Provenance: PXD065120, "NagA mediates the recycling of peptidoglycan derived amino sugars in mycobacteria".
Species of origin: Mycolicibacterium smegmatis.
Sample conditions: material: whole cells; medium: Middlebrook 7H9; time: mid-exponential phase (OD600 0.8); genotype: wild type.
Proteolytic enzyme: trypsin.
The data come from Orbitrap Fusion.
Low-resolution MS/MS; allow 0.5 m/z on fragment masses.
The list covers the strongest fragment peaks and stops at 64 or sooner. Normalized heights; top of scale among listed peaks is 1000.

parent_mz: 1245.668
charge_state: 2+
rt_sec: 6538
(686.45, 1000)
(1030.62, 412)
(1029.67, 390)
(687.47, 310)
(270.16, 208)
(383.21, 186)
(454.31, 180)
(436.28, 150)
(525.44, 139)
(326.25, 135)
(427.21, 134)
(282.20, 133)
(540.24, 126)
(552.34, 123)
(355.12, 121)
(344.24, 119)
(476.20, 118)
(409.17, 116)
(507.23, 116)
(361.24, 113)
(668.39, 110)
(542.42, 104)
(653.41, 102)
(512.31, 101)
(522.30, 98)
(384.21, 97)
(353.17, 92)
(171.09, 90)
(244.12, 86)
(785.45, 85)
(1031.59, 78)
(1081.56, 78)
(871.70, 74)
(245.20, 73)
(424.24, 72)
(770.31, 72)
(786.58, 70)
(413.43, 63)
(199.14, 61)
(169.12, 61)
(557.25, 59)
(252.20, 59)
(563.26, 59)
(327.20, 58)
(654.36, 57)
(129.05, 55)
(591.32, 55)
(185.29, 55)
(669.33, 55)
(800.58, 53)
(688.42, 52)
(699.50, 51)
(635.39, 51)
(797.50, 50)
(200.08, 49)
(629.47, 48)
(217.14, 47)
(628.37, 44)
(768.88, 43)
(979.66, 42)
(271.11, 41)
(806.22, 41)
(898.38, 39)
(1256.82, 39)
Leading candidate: TPALAAQFASEFNIPFVPLDTLK (confidence 0.99)
PTMs: none; Elemental formula: C118H180N26O33; Theoretical neutral mass: 2489.3206 Da; Intensity explained: 53%; Bond coverage: 13 of 22; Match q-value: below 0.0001; Observed mass: 2489.321 Da; Stretches of unproven order: T1-P2, A9-F12, N13-I14, P15-F16, P18-L19, T21-K23
Ions assigned: 686.45 (y6), 1029.67 (y9), 687.47 (y6 13C), 270.16 (b3), 383.21 (b4), 454.31 (b5), 436.28 (b5-H2O), 525.44 (b6), 344.24 (y3-NH3), 476.20 (y4), 507.23 (b6-H2O), 361.24 (y3), 668.39 (y6-H2O), 653.41 (b7), 171.09 (a2), 785.45 (y7), 199.14 (b2), 252.20 (b3-H2O), 654.36 (b7 13C), 129.05 (y1-H2O), 800.58 (b8), 635.39 (b7-H2O), 1256.82 (y11)